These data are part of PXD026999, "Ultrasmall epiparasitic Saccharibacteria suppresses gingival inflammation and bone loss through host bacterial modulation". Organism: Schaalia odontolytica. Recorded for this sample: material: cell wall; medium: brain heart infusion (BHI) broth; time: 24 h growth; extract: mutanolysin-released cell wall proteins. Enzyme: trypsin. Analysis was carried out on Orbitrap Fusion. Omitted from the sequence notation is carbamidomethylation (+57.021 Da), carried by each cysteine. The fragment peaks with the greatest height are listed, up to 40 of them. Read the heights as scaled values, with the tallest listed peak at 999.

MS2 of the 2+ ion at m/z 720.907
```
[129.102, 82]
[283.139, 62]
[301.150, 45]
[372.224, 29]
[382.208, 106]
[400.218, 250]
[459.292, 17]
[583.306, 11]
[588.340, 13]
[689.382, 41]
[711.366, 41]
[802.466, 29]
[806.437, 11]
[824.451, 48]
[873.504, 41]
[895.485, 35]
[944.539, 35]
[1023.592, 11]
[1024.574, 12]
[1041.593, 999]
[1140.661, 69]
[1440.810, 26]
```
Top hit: GDKVPAAITEQLAK
Probability: 0.99
Formula: C63H109N17O21
Intensity explained: 93%
Bonds covered: 8 of 13
Observed mass: 1439.799 Da
Termini: one end was not made by the enzyme
Fragment ions: 129.102 [y_1-H2O+] | 283.139 [b_3-H2O+] | 301.150 [b_3+] | 372.224 [a_4+] | 382.208 [b_4-H2O+] | 400.218 [b_4+] | 459.292 [y_4+] | 583.306 [internal PAAITE] | 588.340 [y_5+] | 689.382 [y_6+] | 802.466 [y_7+] | 873.504 [y_8+] | 944.539 [y_9+] | 1024.574 [y_10-NH3+] | 1041.593 [y_10+] | 1140.661 [y_11+] | 1440.810 [prec+]